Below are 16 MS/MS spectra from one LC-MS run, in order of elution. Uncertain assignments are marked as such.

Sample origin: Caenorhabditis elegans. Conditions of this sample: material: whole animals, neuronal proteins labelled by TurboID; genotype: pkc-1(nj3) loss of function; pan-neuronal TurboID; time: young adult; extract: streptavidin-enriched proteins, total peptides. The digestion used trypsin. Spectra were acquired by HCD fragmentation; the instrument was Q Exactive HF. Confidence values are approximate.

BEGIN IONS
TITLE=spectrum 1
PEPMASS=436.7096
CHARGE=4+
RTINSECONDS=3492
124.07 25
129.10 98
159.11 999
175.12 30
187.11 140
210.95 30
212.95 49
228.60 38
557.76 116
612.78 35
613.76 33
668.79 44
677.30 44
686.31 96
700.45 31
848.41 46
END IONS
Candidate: SVSVEQHEDSDRVEK (prob. 0.90)
Backbone bonds with an ion: 4 of 14; Order not fixed by the main ion series: S1-V2, S3-V4, E5-Q6, H7-E8, D9-K15
Peaks accounted for: 129.10 -> y1-H2O, 159.11 -> a2, 187.11 -> b2, 557.76 -> y9 2+, 612.78 -> y10-H2O 2+, 677.30 -> y11-H2O 2+, 686.31 -> y11 2+, 848.41 -> y7

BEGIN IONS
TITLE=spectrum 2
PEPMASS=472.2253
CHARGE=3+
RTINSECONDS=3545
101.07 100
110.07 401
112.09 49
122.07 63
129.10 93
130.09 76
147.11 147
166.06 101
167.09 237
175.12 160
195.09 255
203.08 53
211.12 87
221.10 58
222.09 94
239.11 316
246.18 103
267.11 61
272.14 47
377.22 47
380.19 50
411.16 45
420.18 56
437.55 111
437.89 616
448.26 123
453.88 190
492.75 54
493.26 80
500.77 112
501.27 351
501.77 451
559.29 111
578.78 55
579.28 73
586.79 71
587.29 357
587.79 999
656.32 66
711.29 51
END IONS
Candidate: IEHSEDQQAMVK (prob. 0.99)
Backbone bonds with an ion: 7 of 11; Order not fixed by the main ion series: I1-H3, S4-D6
Peaks accounted for: 101.07 -> imm(Q), 110.07 -> imm(H), 129.10 -> y1-H2O, 130.09 -> y1-NH3, 147.11 -> y1, 246.18 -> y2, 377.22 -> y3, 380.19 -> b3, 420.18 -> b7 2+, 448.26 -> y4, 559.29 -> y5-NH3, 711.29 -> b6

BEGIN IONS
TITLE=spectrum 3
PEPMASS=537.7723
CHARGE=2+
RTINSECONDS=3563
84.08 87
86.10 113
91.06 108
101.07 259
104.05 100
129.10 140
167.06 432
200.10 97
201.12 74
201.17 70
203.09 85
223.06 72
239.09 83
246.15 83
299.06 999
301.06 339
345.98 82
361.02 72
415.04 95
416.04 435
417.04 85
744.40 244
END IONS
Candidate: MAQAQEAVAR (prob. 0.90)
Backbone bonds with an ion: 3 of 9; Order not fixed by the main ion series: M1-A2, A4-V8, A9-R10
Peaks accounted for: 101.07 -> imm(Q), 104.05 -> imm(M), 203.09 -> b2, 246.15 -> y2, 744.40 -> y7

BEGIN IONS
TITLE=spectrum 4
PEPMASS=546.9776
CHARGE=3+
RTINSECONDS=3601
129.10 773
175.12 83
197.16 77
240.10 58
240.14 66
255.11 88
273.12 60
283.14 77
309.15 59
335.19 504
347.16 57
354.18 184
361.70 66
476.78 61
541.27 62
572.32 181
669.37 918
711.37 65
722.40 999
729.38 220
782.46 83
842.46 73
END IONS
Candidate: KIEQTEKLPGDRPK (prob. 0.90)
Backbone bonds with an ion: 4 of 13; Order not fixed by the main ion series: K1-E6, G10-K14
Peaks accounted for: 129.10 -> y1-H2O, 335.19 -> y6 2+, 476.78 -> b8-H2O 2+, 572.32 -> y5, 669.37 -> y6, 711.37 -> b6-H2O, 729.38 -> b6, 782.46 -> y7

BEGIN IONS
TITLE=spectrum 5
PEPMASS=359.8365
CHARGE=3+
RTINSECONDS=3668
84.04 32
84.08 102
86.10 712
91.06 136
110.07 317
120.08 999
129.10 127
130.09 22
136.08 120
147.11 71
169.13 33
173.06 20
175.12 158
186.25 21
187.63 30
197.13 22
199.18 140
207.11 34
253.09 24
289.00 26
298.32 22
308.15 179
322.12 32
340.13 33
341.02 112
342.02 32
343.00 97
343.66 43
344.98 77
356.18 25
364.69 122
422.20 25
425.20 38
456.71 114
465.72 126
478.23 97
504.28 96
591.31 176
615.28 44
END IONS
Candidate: FSDHSSLER (prob. 0.99)
Backbone bonds with an ion: 6 of 8; Order not fixed by the main ion series: S6-E8
Peaks accounted for: 84.04 -> imm(E-H2O), 86.10 -> imm(L/I), 110.07 -> imm(H), 120.08 -> imm(F), 175.12 -> y1, 207.11 -> a2, 253.09 -> int DH, 322.12 -> int SDH-H2O, 340.13 -> int SDH, 364.69 -> y6 2+, 422.20 -> y7 2+, 456.71 -> y8-H2O 2+, 465.72 -> y8 2+, 504.28 -> y4, 591.31 -> y5

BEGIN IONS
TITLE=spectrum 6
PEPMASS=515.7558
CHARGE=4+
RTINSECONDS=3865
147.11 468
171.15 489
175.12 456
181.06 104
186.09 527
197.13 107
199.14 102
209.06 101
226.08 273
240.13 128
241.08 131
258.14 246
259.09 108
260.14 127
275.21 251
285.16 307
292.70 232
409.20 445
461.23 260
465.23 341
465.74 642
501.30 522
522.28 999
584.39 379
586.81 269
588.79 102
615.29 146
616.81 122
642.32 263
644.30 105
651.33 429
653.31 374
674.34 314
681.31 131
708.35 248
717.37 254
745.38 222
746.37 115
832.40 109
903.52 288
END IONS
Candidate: VVEEEEIHSHGDDPALKR (prob. 0.90)
Backbone bonds with an ion: 5 of 17; Order not fixed by the main ion series: E3-I7, H8-D12, P14-K17
Peaks accounted for: 171.15 -> a2, 175.12 -> y1, 199.14 -> b2, 292.70 -> y5 2+, 584.39 -> y5, 616.81 -> y11 2+, 681.31 -> b12 2+

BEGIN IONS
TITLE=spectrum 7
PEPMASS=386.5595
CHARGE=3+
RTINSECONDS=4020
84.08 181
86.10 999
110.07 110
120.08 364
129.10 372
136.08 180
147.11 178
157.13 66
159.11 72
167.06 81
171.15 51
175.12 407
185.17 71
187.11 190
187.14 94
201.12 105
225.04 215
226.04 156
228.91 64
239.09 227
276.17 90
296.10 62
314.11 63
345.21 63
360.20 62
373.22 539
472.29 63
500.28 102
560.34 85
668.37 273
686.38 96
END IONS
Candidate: IRTEVSVPTR (prob. 0.99)
Backbone bonds with an ion: 5 of 9; Order not fixed by the main ion series: I1-E4, V5-S6
Peaks accounted for: 86.10 -> imm(L/I), 175.12 -> y1, 187.11 -> y3 2+, 276.17 -> y2, 373.22 -> y3, 472.29 -> y4, 500.28 -> b4, 668.37 -> b6-H2O, 686.38 -> b6

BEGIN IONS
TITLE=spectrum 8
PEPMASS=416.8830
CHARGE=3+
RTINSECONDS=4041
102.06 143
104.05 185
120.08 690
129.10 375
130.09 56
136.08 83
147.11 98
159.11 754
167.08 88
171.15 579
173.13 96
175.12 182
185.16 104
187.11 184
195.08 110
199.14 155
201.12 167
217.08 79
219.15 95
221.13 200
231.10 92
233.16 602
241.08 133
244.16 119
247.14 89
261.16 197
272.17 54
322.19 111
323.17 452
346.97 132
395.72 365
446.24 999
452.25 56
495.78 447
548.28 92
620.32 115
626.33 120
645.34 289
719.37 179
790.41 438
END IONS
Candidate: EEVTFNTRPR (prob. 0.99)
Backbone bonds with an ion: 6 of 9; Order not fixed by the main ion series: N6-R8
Peaks accounted for: 102.06 -> a1, 120.08 -> imm(F), 175.12 -> y1, 231.10 -> a2, 241.08 -> b2-H2O, 272.17 -> y2, 322.19 -> y5 2+, 395.72 -> y6 2+, 446.24 -> y7 2+, 495.78 -> y8 2+, 626.33 -> y5-NH3

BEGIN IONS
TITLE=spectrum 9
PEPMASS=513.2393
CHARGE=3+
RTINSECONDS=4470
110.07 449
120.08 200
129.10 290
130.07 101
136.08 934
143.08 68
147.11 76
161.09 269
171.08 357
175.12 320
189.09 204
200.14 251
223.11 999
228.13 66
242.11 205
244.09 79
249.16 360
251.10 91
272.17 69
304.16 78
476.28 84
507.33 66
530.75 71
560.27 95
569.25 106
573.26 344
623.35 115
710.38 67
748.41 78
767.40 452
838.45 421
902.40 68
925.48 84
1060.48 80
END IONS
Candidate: SYNLGTDTIHTC[Carbamidomethyl]R (prob. 0.90)
Backbone bonds with an ion: 4 of 12; Order not fixed by the main ion series: S1-Y2, N3-L4, G5-I9, H10-C12
Peaks accounted for: 110.07 -> imm(H), 136.08 -> imm(Y), 175.12 -> y1, 200.14 -> int NL-CO, 223.11 -> a2, 228.13 -> int NL, 251.10 -> b2, 530.75 -> y9 2+, 573.26 -> y4, 1060.48 -> y9

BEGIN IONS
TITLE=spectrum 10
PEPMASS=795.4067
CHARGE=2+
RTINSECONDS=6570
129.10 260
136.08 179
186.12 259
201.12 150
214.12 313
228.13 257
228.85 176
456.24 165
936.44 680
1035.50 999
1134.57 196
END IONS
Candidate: IDLNVVYNNPIC[Carbamidomethyl]R (prob. 0.90)
Backbone bonds with an ion: 3 of 12; Order not fixed by the main ion series: I1-N4, Y7-R13
Peaks accounted for: 136.08 -> imm(Y), 186.12 -> int NV-CO, 201.12 -> a2, 214.12 -> int NV, 228.13 -> int LN, 456.24 -> b4, 936.44 -> y7, 1035.50 -> y8, 1134.57 -> y9

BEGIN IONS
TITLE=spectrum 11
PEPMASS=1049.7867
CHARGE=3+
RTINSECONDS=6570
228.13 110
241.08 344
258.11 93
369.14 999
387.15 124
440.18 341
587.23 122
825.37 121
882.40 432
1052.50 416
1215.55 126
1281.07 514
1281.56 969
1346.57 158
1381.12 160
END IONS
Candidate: EEQAEPDGTDEAEKASNMYGIGC[Carbamidomethyl]EEFLK (prob. 0.60)
Peaks accounted for: 228.13 -> int GIG, 241.08 -> b2-H2O, 258.11 -> int EQ, 369.14 -> b3-H2O, 387.15 -> b3, 440.18 -> b4-H2O, 587.23 -> b5, 825.37 -> y6, 882.40 -> y7, 1052.50 -> y9, 1215.55 -> y10, 1281.07 -> y23 2+, 1281.56 -> y23 2+ isotope, 1381.12 -> y25 2+

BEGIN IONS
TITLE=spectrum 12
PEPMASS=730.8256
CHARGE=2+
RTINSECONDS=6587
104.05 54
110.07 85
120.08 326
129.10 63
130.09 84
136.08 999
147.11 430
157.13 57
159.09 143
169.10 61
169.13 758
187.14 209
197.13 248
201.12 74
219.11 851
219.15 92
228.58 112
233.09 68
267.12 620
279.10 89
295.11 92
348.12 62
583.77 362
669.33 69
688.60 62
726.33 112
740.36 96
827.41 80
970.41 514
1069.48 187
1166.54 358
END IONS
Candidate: YMPVDDALDMYK (prob. 0.99)
Backbone bonds with an ion: 6 of 11; Order not fixed by the main ion series: Y1-M2, L8-Y11
Peaks accounted for: 104.05 -> imm(M), 129.10 -> y1-H2O, 130.09 -> y1-NH3, 136.08 -> imm(Y), 147.11 -> y1, 169.13 -> int PV-CO, 197.13 -> int PV, 267.12 -> a2, 295.11 -> b2, 583.77 -> y10 2+, 669.33 -> y5, 740.36 -> y6, 970.41 -> y8, 1069.48 -> y9, 1166.54 -> y10

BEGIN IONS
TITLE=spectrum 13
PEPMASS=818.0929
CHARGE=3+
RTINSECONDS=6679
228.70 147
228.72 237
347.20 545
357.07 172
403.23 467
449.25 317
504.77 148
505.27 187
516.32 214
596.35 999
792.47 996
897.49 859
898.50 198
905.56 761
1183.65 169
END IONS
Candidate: TGRPALPVLYDNEEPFHIGQAK (prob. 0.90)
Backbone bonds with an ion: 8 of 21; Order not fixed by the main ion series: T1-L6, Y10-D11, N12-E14, P15-H17, G19-K22
Peaks accounted for: 347.20 -> b7 2+, 403.23 -> y4, 449.25 -> y8 2+, 504.77 -> y9-H2O 2+, 505.27 -> y9-H2O 2+ isotope, 516.32 -> y5, 596.35 -> b6, 792.47 -> b8, 897.49 -> y8, 905.56 -> b9, 1183.65 -> b11

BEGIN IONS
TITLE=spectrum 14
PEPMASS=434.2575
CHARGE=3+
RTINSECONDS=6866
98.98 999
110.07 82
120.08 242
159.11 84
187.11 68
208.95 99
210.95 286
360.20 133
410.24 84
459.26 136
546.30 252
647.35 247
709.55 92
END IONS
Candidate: LSVLGAITSVQGR (prob. 0.90)
Backbone bonds with an ion: 4 of 12; Order not fixed by the main ion series: L1-I7, Q11-R13
Peaks accounted for: 360.20 -> y3, 459.26 -> y4, 546.30 -> y5, 647.35 -> y6

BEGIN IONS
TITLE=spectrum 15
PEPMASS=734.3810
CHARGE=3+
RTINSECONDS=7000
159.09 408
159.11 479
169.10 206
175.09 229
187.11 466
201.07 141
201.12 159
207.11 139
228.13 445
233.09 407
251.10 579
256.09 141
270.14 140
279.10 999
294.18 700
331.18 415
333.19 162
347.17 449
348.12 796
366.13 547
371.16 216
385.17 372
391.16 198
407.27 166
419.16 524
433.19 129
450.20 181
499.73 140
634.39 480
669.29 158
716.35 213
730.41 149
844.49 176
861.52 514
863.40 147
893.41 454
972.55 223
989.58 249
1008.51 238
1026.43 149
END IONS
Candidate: VSPGTDKYNSYQQVVQLFK (prob. 0.90)
Backbone bonds with an ion: 6 of 18; Order not fixed by the main ion series: V1-S2, P3-Y11, Q13-V14, V15-Q16, F18-K19
Peaks accounted for: 159.11 -> a2, 169.10 -> b2-H2O, 187.11 -> b2, 294.18 -> y2, 371.16 -> int PGTD, 407.27 -> y3, 634.39 -> y5, 844.49 -> y7-NH3, 861.52 -> y7, 972.55 -> y8-NH3, 989.58 -> y8

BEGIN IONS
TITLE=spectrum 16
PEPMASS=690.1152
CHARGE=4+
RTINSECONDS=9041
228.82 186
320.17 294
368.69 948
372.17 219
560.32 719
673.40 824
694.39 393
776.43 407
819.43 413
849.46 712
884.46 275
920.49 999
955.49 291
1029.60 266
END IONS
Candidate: AYHIGPPLAAESYLNMDKIINSALR (prob. 0.90)
Backbone bonds with an ion: 10 of 24; Order not fixed by the main ion series: A1-H3, I4-P6, A10-E11, S12-Y13, L14-M16, D17-I19, N21-R25
Peaks accounted for: 320.17 -> b6 2+, 368.69 -> b7 2+, 372.17 -> b3, 560.32 -> y5, 673.40 -> y6, 694.39 -> y12 2+, 819.43 -> y14 2+, 849.46 -> b8, 920.49 -> b9, 1029.60 -> y9